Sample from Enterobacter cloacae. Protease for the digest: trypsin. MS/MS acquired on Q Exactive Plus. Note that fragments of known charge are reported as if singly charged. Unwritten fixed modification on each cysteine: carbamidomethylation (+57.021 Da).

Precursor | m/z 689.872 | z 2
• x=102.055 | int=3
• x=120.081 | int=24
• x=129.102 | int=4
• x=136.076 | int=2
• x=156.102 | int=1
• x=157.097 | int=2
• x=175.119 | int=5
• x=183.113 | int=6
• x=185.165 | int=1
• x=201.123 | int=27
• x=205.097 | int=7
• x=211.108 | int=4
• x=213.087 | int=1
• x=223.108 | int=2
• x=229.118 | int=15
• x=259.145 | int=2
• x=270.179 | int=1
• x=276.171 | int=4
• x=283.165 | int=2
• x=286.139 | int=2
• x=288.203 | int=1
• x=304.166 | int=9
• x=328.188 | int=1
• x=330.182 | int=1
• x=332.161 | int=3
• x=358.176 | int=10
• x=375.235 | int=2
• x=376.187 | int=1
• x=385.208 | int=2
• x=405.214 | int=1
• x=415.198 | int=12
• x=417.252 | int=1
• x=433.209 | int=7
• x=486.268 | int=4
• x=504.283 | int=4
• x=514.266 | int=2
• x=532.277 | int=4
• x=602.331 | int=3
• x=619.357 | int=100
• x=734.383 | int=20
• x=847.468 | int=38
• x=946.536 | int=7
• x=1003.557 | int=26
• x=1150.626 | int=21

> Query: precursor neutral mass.
The value is 1377.729 Da, the product of (m/z − 1.00728) and 2.

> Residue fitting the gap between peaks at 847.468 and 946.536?
Between the peaks lies a gap of 99.068, matching valine (V), for which the residue mass is 99.068.

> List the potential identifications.
EVFGVLDPFSIR [confident]

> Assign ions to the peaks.
102.055	a1
120.081	imm F
129.102	int(GV-CO)
157.097	int(GV)
175.119	y1
201.123	a2
205.097	int(FG)
211.108	b2-H2O
213.087	int(DP)
229.118	b2
270.179	int(GVL)
288.203	y2
304.166	int(VFG)
328.188	int(VLD)
332.161	int(PFS)
358.176	b3-H2O
375.235	y3
376.187	b3
385.208	int(GVLD)
405.214	a4
415.198	b4-H2O
417.252	int(FGVL)
433.209	b4
504.283	a5
514.266	b5-H2O
532.277	b5
602.331	y5-NH3
619.357	y5
734.383	y6
847.468	y7
946.536	y8
1003.557	y9
1150.626	y10

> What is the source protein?
Aspartokinase (lysC, A0A144RNX9), residues 405 to 416.